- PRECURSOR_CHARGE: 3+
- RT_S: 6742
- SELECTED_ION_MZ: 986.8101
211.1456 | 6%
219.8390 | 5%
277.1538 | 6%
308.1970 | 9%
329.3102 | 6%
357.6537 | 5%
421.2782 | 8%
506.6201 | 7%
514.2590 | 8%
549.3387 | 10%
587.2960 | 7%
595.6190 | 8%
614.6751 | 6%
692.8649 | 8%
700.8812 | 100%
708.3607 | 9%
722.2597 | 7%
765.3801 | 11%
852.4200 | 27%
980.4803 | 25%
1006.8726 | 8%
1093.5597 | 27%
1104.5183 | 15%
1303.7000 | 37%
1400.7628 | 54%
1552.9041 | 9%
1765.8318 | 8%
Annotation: 708.3607 (y6) | 765.3801 (y7 +G) | 852.4200 (y8 +S) | 980.4803 (y9 +Q) | 1093.5597 (y10 +I) | 1303.7000 (y12 +PI) | 1400.7628 (y13 +P) | 700.8812 (y13++) | 277.1538 (b2 +YL) | 1104.5183 (b11) | 211.1456 (internal PI) | 308.1970 (internal PPI) | 421.2782 (internal PPII) | 549.3387 (internal PPIIQ)
Possible peptides:
- YLAGADPSTVEMC[+57.0215]YPPIIQSGGNYNLK (prob. 90%)
Modified residues: carbamidomethylation on C13
Elemental formula: C131H200N32O42S2
Precursor mass error: +4.9 ppm
Cleavages seen: 9 of 26
Neutral mass: 2957.408 Da
Order not fixed by the main ion series: Y1-L2, A3-E11, M12-Y14, P16-I17, G22-K27

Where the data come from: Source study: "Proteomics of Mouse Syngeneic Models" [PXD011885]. The sample under study is from Mus musculus. The digestion used trypsin. Which instrument and fragmentation? Q Exactive and HCD.